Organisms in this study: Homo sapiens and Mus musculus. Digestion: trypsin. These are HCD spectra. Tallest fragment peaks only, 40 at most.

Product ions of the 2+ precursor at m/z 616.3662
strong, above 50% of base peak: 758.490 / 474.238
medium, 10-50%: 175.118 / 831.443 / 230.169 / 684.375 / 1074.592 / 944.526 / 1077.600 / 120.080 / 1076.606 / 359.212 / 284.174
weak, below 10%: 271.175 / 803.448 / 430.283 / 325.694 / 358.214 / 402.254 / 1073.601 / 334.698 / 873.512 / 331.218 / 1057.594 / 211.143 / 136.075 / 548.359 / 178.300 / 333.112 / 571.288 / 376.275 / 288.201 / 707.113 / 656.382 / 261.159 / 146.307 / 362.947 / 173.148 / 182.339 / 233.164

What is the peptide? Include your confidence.
#1 (+229.16)-EDPLFIIR (very high, 99%)

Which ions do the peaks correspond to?
y1 = 175.118, y2 = 288.201, y4 = 548.359, y5(2+) = 331.218, y6 = 758.490, y7 = 873.512, b1 = 359.212, b2 = 474.238, b3 = 571.288, b4 = 684.375, b5 = 831.443, b6 = 944.526, b7 = 1057.594, y2-17 = 271.175, a4 = 656.382, a5 = 803.448, int(PL) = 211.143, int(LF-28) = 233.164, int(LF) = 261.159, int(PLF) = 358.214, F immonium = 120.080, whole tag = 230.169

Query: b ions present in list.
b1, b2, b3, b4, b5, b6 and b7.

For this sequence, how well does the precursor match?
Referenced to the computed m/z of 616.3660, the error is +0.3 ppm.